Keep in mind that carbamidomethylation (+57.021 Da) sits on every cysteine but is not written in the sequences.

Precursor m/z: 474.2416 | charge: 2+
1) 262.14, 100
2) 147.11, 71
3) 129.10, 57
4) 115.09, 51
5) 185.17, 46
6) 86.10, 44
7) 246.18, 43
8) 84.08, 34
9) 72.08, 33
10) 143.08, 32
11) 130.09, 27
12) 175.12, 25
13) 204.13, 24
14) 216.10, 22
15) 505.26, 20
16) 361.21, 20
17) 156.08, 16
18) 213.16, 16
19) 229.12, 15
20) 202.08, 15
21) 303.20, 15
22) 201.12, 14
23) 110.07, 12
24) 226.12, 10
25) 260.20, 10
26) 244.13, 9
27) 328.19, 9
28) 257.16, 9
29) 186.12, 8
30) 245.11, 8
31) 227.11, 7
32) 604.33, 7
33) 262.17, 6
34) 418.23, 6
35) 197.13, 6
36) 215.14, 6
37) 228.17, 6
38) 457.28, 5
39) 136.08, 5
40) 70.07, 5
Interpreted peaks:
y_1: 147.11
y_2: 204.13
y_3: 303.20
y_4: 418.23
y_5: 505.26
y_6: 604.33
b_2: 143.08
y_1-H2O: 129.10
y_1-NH3: 130.09
y_2-H2O: 186.12
y_5-H2O++: 244.13
a_2: 115.09
imm(V): 72.08
imm(K-NH3): 84.08
Peptide: AASNVSDVGK
Posterior probability: 0.99
Modified residues: none; Calculated monoisotopic mass: 946.4720 Da; Mass error: -3.5 ppm; Explained intensity: 45%; Bond coverage: 7 of 9; Residues the ladder does not order: S3-N4

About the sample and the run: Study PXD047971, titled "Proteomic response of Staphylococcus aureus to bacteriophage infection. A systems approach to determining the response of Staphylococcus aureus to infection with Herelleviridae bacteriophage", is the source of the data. Sample organism: Staphylococcus aureus. Sample details: strain: SA191REV (sequence type 239); material: cells; medium: LB. Digestion enzyme: trypsin. Mass spectrometer: Q Exactive HF.